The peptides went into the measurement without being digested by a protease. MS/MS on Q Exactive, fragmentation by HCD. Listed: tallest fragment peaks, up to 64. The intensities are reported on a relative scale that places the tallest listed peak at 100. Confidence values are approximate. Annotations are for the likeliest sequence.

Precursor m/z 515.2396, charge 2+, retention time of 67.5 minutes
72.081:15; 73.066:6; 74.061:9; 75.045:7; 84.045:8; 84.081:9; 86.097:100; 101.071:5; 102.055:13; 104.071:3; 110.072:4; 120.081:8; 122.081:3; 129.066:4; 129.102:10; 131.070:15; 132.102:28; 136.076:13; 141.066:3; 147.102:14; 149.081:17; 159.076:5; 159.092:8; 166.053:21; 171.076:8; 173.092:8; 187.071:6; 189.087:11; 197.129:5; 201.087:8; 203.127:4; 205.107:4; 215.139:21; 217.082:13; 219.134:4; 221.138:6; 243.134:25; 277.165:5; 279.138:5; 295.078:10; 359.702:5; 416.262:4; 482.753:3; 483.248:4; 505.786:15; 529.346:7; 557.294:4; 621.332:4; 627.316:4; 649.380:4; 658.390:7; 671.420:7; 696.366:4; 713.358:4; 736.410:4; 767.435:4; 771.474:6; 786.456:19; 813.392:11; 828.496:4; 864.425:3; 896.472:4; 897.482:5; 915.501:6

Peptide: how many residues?
8 residues long.

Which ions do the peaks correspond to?
y(1) +M(ox) 166.053
y(2) +L 279.138
y(5) +KGY 627.316
y(6) +W 813.392
b(2) +TD 217.082
b(7) 864.425
y(1)-64 102.055
y(2)-64 215.139
a(1) 74.061
a(2) 189.087
immonium K-17 84.081
immonium L/I 86.097
immonium Y 136.076
immonium W 159.092

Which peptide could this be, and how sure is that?
TDWKGYLM(ox), near certain

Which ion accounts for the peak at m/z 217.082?
That peak, m/z 217.082, is b(2): the first 2 residues (TD), charge 1+.